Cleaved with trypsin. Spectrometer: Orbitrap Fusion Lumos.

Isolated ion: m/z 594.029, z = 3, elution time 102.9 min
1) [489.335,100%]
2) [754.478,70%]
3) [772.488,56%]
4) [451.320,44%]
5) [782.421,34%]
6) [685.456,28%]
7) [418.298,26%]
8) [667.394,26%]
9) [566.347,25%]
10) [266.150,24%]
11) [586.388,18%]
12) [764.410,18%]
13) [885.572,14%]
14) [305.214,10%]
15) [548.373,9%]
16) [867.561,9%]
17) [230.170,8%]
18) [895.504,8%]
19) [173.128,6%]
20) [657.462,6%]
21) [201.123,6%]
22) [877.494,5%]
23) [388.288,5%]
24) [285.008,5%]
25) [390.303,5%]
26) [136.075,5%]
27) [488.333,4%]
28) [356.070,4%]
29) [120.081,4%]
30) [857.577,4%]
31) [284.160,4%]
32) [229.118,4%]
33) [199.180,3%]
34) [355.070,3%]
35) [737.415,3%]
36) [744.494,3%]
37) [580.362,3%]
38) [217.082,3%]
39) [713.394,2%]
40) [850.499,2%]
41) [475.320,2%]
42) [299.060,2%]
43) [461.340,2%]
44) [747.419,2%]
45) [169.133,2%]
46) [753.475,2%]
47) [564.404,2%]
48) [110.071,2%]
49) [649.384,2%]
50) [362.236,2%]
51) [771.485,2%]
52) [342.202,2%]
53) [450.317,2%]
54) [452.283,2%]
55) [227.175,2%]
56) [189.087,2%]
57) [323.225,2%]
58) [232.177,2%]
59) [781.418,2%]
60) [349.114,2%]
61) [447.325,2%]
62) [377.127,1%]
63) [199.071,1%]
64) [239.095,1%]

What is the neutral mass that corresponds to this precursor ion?
The neutral mass is 1779.065 Da, from (m/z − 1.00728) × 3.

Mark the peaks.
451.320 y1 +K(+304.21), 566.347 y2 +D, 667.394 y3 +T, 782.421 y4 +D, 895.504 y5 +L, 418.298 b1 +(+304.21)-L, 489.335 b2 +A, 586.388 b3 +P, 685.456 b4 +V, 772.488 b5 +S, 885.572 b6 +L, 649.384 y3-H2O, 764.410 y4-H2O, 877.494 y5-H2O, 754.478 b5-H2O, 867.561 b6-H2O, 390.303 a1, 461.340 a2, 657.462 a4, 744.494 a5, 857.577 a6, 173.128 internal SL-CO, 189.087 internal DT-CO, 199.071 internal DT-H2O, 199.180 internal LL-CO, 201.123 internal SL, 217.082 internal DT, 227.175 internal LL, 229.118 internal LD, 266.150 internal PVS-H2O, 284.160 internal PVS, 342.202 internal LLD, 305.214 whole tag

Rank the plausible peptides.
(+304.21)-LAPVSLLDTDK(+304.21), 0.99

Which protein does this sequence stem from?
Protein AATF (Aatf, Q9JKX4), residues 58 to 68.

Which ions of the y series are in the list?
y1, y2, y3, y4 and y5.

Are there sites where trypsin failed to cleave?
None.